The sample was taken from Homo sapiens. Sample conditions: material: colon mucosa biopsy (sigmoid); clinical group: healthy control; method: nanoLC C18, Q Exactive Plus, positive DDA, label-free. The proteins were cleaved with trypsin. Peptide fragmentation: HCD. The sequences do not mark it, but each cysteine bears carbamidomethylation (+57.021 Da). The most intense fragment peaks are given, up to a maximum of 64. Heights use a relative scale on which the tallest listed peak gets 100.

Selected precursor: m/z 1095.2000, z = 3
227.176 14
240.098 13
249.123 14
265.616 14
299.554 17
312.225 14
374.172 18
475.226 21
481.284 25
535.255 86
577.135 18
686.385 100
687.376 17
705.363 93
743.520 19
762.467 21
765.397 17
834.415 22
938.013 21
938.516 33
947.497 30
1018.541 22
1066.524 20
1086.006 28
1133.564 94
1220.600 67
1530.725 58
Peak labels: 249.123 internal TF, 481.284 b(4), 535.255 y(4), 705.363 y(6), 762.467 b(7), 834.415 y(7), 947.497 y(8), 1066.524 b(20)-H2O++, 1133.564 y(9), 1220.600 y(10), 1530.725 y(12)
Suggested sequence: RPLNPLASGQGTSEENTFYSWLEGLCVEK selected as M+1
Probability correct: 0.85
Modified residues: only the fixed ones; Calculated mass: 3281.5663 Da; Share of listed intensity explained: 58%; Taxon: Homo sapiens